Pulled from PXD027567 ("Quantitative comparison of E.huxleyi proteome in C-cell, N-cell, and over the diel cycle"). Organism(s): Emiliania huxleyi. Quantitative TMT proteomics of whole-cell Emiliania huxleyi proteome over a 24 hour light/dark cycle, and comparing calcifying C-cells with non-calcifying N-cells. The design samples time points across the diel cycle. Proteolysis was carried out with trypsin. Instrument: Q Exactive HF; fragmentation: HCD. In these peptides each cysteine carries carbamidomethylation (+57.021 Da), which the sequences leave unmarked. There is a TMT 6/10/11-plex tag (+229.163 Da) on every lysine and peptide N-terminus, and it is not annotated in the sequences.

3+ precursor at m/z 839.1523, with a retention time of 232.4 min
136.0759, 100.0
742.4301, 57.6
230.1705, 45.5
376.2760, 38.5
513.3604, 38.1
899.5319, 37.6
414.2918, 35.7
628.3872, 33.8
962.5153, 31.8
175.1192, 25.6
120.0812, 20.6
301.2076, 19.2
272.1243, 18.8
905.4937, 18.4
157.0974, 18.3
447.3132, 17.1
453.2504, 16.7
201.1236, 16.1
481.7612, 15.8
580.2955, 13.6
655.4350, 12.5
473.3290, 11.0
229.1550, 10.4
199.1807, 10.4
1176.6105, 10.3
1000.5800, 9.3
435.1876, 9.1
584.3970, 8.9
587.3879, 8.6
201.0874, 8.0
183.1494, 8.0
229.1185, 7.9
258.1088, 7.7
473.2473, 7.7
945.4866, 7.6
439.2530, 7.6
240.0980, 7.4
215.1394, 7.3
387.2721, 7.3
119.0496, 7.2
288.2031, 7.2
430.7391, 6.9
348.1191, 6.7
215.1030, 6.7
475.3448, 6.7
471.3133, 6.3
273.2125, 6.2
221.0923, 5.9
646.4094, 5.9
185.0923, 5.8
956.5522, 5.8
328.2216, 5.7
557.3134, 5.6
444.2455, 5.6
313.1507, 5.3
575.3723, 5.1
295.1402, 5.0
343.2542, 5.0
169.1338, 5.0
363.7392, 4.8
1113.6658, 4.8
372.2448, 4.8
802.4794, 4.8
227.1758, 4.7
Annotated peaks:
y1 +R 175.1192
y2 +L 288.2031
y3 +V 387.2721
y5 +SI 587.3879
y7 +SQ 802.4794
y8 +P 899.5319
y9 +T 1000.5800
y10 +L 1113.6658
b1 +A 301.2076
b2 +L 414.2918
b3 +V 513.3604
b4 +D 628.3872
b5 +N 742.4301
b6 +Y 905.4937
b7 +G 962.5153
b9 +VD 1176.6105
b7-NH3 945.4866
a1 273.2125
GV internal 157.0974
PS internal 185.0923
LL-CO internal 199.1807
SI internal 201.1236
VD internal 215.1030
LT internal 215.1394
YG internal 221.0923
LL internal 227.1758
DL internal 229.1185
GVD internal 272.1243
PSQ-H2O internal 295.1402
PSQ internal 313.1507
LLT internal 328.2216
YGVD internal 435.1876
imm. Y 136.0759
intact tag 230.1705
Peptide: ALVDNYGVDLLLTPSQSIVLR 99%
Molecular formula: C111[13C]4H192N27[15N]O34; Intensity explained: 68%; Backbone bonds with an ion: 16 of 20; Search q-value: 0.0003; Measured neutral mass: 2514.435 Da; Order not fixed by the main ion series: V8-D9, S15-Q16, S17-I18